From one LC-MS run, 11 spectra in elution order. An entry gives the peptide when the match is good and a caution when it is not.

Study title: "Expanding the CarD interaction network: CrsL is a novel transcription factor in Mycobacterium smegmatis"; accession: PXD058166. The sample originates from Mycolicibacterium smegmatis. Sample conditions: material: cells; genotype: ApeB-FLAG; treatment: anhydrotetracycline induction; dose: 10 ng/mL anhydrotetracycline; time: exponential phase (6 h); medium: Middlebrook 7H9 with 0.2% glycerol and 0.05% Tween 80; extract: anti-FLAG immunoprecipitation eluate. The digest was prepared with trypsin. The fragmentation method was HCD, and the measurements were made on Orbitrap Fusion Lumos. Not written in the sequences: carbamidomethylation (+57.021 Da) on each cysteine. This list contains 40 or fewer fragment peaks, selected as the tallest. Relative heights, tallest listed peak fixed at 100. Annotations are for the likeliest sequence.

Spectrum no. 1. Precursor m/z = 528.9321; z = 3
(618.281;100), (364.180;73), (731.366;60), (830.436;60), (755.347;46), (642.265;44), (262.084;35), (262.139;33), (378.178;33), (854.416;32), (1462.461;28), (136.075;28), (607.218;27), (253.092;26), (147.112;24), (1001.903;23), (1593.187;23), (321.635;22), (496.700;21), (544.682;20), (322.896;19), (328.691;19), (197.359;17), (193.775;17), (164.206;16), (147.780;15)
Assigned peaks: y_1 = 147.112 | b_2 = 262.084 | b_6^2 = 321.635 | b_7^2 = 378.178 | y_6 = 618.281 | b_6 = 642.265 | y_7 = 731.366 | b_7 = 755.347 | y_8 = 830.436 | b_8 = 854.416
Peptide matches: {"TCVSHGIVLGNDGQK": "good"}
Intensity explained: 53%; Backbone bonds with an ion: 6 of 14

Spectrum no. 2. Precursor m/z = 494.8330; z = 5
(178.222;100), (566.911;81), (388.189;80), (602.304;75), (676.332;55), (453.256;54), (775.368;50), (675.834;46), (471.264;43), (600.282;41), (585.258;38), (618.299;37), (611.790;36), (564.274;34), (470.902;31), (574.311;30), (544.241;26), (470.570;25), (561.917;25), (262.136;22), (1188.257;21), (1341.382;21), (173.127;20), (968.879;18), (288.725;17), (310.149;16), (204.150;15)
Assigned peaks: int HAT = 310.149 | y_6^2 = 388.189 | b_5-18 = 453.256 | b_5 = 471.264 | y_4 = 564.274 | y_15^3 = 566.911 | a_6 = 574.311 | b_6 = 602.304 | y_6 = 775.368
Peptide matches: {"RVAGSMVASGDM(+15.99)AHATHPNYPER": "tentative", "RVAGSM(+15.99)VASGDMAHATHPNYPER": "speculative"}
Same sequence; the site is what is uncertain.

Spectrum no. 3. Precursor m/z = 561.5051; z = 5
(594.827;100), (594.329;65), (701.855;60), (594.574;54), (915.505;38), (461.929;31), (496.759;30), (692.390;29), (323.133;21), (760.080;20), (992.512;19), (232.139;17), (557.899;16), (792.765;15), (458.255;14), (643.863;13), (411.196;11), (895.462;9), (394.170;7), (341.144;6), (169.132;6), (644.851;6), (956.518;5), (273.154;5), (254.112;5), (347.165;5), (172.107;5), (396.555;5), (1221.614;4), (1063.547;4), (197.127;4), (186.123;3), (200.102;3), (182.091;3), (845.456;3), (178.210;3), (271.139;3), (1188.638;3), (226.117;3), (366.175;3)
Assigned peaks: int PV-28 = 169.132 | a_2 = 172.107 | b_2-18 = 182.091 | int GK = 186.123 | int PV = 197.127 | b_2 = 200.102 | y_2 = 232.139 | b_3-17 = 254.112 | b_3 = 271.139 | int SGK = 273.154 | b_4-17 = 341.144 | y_3 = 347.165 | y_11^3 = 396.555 | b_5-18 = 411.196 | y_8^2 = 458.255 | y_13^3 = 461.929 | parent-18^5 = 557.899 | y_11^2 = 594.329 | y_12^2 = 643.863 | y_13^2 = 692.390 | b_14-18^2 = 701.855 | y_21^3 = 760.080 | y_8 = 915.505
Peptide matches: {"QAASAPPLRELGNDPVSGKPMVIKDGR": "good"}
Intensity explained: 56%; Backbone bonds with an ion: 9 of 26

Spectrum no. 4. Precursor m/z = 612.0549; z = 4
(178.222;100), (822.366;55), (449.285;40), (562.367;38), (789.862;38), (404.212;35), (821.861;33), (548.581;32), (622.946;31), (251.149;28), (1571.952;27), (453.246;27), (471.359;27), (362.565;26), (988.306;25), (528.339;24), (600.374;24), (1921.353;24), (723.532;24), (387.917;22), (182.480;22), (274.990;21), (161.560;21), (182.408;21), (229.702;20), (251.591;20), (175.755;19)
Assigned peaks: b_2 = 251.149 | y_4 = 404.212 | b_4 = 449.285 | b_5 = 562.367 | y_16-64^2 = 789.862 | y_16^2 = 821.861 | y_16^2+i = 822.366
Peptide matches: {"LHVVLPGSPNRGM(+15.99)FGGDGAYGEAK": "tentative"}

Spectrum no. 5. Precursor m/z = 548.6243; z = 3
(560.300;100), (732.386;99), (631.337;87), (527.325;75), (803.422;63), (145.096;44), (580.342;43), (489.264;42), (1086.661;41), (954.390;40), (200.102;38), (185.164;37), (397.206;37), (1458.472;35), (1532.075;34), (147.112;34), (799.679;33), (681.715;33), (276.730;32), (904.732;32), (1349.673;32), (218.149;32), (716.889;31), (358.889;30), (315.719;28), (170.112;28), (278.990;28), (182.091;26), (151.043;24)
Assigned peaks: y_1 = 147.112 | b_2-18 = 182.091 | b_2 = 200.102 | y_2 = 218.149 | b_4-17 = 397.206 | y_5 = 489.264 | y_6 = 560.300 | b_6-18 = 580.342 | y_7 = 631.337 | y_8 = 732.386 | y_9 = 803.422
Peptide matches: {"QALTLADQATAAGDVAK": "firm"}
Intensity explained: 49%; Backbone bonds with an ion: 8 of 16

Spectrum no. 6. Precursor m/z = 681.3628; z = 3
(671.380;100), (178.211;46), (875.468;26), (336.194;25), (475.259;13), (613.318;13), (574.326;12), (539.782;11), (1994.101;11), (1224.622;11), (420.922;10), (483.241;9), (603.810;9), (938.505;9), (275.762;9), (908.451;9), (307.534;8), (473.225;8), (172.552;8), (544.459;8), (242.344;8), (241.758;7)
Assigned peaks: y_7^2 = 336.194 | y_5 = 475.259 | b_11-18^2 = 539.782 | y_6 = 574.326 | b_13-18^2 = 603.810 | y_7 = 671.380 | y_9 = 875.468 | y_19^2 = 908.451 | b_9 = 938.505 | b_13 = 1224.622
Peptide matches: {"LLDRPTNGAGTAGFPVVSGGR": "good"}
Intensity explained: 61%; Backbone bonds with an ion: 7 of 20

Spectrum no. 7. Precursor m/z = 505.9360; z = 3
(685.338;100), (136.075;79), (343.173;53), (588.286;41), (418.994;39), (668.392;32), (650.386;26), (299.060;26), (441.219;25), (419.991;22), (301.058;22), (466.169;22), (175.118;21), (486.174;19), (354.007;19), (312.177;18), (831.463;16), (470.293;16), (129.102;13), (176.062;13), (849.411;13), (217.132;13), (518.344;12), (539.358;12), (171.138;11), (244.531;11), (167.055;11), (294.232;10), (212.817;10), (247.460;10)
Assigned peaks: imm. Y = 136.075 | y_1 = 175.118 | y_2 = 312.177 | y_5^2 = 343.173 | y_3 = 441.219 | b_4 = 470.293 | y_4 = 588.286 | b_6-18 = 650.386 | b_6 = 668.392 | y_5 = 685.338 | b_7 = 831.463
Peptide matches: {"KLDLPTYPFEHR": "firm"}
Intensity explained: 58%; Backbone bonds with an ion: 7 of 11

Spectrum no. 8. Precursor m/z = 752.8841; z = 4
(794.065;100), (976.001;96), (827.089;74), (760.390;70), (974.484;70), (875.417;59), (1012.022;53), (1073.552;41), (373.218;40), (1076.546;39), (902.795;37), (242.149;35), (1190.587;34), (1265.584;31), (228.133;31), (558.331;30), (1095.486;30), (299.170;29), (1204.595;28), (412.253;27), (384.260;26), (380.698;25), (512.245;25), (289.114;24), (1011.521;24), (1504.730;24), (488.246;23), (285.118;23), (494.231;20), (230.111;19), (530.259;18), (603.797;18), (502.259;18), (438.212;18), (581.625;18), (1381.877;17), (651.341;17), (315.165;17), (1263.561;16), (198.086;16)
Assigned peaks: b_3-18 = 198.086 | int GGI = 228.133 | int TQ = 230.111 | b_4-18 = 285.118 | int SSGG = 289.114 | int SGGI = 315.165 | y_3 = 373.218 | y_7^2 = 380.698 | y_8^2 = 438.212 | a_7 = 502.259 | b_7-18 = 512.245 | b_7 = 530.259 | y_5 = 558.331 | y_7 = 760.390 | y_22^3 = 794.065 | y_23^3 = 827.089 | y_8 = 875.417 | y_26^3 = 902.795 | y_9 = 974.484 | y_18^2 = 976.001 | y_19^2 = 1011.521 | y_19^2+i = 1012.022 | y_10 = 1073.552 | y_22^2 = 1190.587 | y_11 = 1204.595 | y_14 = 1504.730
Peptide matches: {"GASSGGIVTQEAPIHVSNVMVVDSDGKPTR": "good"}
Intensity explained: 75%; Backbone bonds with an ion: 13 of 29

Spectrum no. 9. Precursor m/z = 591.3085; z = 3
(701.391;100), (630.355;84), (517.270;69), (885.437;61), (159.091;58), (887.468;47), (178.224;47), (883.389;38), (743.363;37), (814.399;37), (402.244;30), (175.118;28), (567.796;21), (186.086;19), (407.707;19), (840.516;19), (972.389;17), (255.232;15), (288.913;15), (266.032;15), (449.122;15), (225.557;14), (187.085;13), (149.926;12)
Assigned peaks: imm. W = 159.091 | y_1 = 175.118 | int GQ = 186.086 | y_3 = 402.244 | b_9^2 = 407.707 | y_4 = 517.270 | y_5 = 630.355 | y_6 = 701.391 | b_8 = 743.363 | b_9 = 814.399 | b_10 = 885.437 | y_7 = 887.468
Peptide matches: {"KAEGQTGAAAWALDNLR": "firm"}
Intensity explained: 71%; Backbone bonds with an ion: 8 of 16

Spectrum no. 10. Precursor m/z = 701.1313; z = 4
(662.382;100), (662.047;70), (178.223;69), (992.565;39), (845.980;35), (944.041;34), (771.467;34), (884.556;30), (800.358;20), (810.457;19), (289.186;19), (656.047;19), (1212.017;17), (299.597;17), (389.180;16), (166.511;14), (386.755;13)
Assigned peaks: y_3 = 289.186 | y_21^3 = 662.047 | y_21^3+i = 662.382 | y_8 = 771.467 | b_8-18 = 800.358 | y_17^2 = 810.457 | y_18^2 = 845.980 | y_9 = 884.556 | y_20^2 = 944.041 | y_21^2 = 992.565
Peptide matches: {"QGMDLTATPPVAVAGHSQGVLAVQALAAK": "good"}
Intensity explained: 71%; Backbone bonds with an ion: 7 of 28

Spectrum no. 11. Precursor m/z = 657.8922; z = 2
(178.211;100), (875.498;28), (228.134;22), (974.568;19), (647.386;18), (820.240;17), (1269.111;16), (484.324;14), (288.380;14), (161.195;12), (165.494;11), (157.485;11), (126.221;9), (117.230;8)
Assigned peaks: b_3 = 228.134 | y_4 = 484.324 | y_5 = 647.386 | y_7 = 875.498 | y_8 = 974.568
Peptide matches: {"AGVLVDLYPLVR": "good"}
Intensity explained: 34%; Backbone bonds with an ion: 5 of 11